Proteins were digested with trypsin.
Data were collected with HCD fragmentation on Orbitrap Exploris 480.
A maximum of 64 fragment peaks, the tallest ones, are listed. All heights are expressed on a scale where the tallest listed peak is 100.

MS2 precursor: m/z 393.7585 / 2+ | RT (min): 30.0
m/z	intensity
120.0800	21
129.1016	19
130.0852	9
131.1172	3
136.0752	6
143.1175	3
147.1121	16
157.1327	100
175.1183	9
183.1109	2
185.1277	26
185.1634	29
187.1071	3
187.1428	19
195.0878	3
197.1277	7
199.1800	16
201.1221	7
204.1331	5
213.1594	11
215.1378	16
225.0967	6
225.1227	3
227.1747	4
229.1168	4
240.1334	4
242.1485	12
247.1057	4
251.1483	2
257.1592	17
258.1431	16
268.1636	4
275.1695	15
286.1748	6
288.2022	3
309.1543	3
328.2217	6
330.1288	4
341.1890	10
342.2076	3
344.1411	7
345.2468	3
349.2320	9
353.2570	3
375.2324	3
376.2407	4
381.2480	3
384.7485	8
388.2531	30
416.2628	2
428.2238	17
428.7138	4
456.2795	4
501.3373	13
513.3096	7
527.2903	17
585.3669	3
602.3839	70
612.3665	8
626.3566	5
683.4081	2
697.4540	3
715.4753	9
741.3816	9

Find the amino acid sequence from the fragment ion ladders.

Converting the precursor at m/z 393.7585 (2+) to neutral mass gives 785.502 Da.

From the C-terminus, the y series, with water plus one proton (19.018) as its origin:
y1 147.1121: +128.0943 = K
y2 275.1695: +128.0574 = Q
y3 388.2531: +113.0836 = L/I
y4 501.3373: +113.0842 = L/I
y5 602.3839: +101.0466 = T
Interval from the last y ion to the full peptide (MH+): 184.13 = a gap that may be A + L/I (this step gives no order)

b series | from N-terminus | start H+ (1.007):
b2 185.1277: +184.1204 = a gap that may be A + L/I (this step gives no order)
b3 286.1748: +101.0471 = T

Combined: [184.1204 Da]TLLQK. These steps give only the mass of each gap. I and L are not distinguished.

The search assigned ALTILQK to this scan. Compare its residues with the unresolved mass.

Gap 184.1204 -> AL (184.121)
The peptide's calculated mass is 785.501 Da.

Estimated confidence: 99%
Peak identities:
| m/z | ion |
|---|---|
| 157.1327 | a(2) |
| 602.3839 | y(5) |
| 388.2531 | y(3) |
| 185.1277 | b(2) |
| 187.1428 | int. LT-28 |
| 129.1016 | y(1)-18 |
| 257.1592 | y(2)-18 |
| 258.1431 | y(2)-17 |
| 199.1800 | int. IL-28 |
| 147.1121 | y(1) |
| 215.1378 | int. LT |
| 275.1695 | y(2) |
| 501.3373 | y(4) |
| 242.1485 | int. LQ |
| 130.0852 | y(1)-17 |
| 349.2320 | y(6)-18^2 |
| 384.7485 | precursor-18^2 |
| 197.1277 | int. LT-18 |
| 286.1748 | b(3) |
| 328.2217 | int. LTI |
| 268.1636 | b(3)-18 |
| 227.1747 | int. IL |
| 456.2795 | int. TILQ |
| 381.2480 | b(4)-18 |
| 697.4540 | y(6)-18 |